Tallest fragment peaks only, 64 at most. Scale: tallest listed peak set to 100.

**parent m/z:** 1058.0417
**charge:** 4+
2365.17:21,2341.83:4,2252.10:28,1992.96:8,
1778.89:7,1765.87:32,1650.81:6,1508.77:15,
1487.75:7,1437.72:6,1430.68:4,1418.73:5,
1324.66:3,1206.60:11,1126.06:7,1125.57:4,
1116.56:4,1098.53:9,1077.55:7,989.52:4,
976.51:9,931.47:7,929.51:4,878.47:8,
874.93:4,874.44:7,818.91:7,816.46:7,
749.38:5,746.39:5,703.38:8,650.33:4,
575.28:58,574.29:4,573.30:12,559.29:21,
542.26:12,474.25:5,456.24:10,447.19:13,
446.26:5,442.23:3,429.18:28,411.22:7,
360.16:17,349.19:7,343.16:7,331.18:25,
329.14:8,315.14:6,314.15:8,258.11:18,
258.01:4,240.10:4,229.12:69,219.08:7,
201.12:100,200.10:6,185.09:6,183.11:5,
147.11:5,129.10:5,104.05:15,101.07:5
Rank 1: DIMSLTENLVAHIAQEVLGTTTIQYGEEQIDLKPEW[Oxidation]K (confidence 0.75) / another sequence or form (confidence 0.25)
Measured neutral mass: 4228.138 Da
Fragment ions: y1 147.11 | y2 349.19 | y4 575.28 | y5 703.38 | y6 816.46 | y12 1487.75 | y13 1650.81 | y14 1778.89 | y16 1992.96 | y19 2252.10 | y20 2365.17 | y24+++ 931.47 | b2 229.12 | b3 360.16 | b4 447.19 | b10 1116.56 | b12 1324.66 | b13 1437.72 | b14 1508.77 | b15++ 818.91 | b16 1765.87 | b18++ 989.52 | y1-H2O 129.10 | y2-H2O 331.18 | b4-H2O 429.18 | b5-H2O 542.26 | b14-NH3++ 746.39 | b16-H2O++ 874.44 | b16-NH3++ 874.93 | a2 201.12 | internal AQ 200.10 | internal MS 219.08 | internal QE-H2O 240.10 | internal QE 258.11 | internal AQE 329.14 | internal IAQE 442.23 | internal ENLV 456.24 | immonium Q 101.07 | immonium M 104.05

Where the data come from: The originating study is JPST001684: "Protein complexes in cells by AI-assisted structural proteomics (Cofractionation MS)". The sample originates from Bacillus subtilis subsp. subtilis str. 168. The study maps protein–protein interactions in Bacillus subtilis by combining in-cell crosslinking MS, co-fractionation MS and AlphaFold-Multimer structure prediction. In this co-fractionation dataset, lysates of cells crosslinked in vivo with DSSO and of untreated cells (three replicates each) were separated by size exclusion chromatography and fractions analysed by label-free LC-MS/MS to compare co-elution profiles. Experimental condition: strain: 168. Proteolysis: trypsin. These spectra were measured on Q Exactive.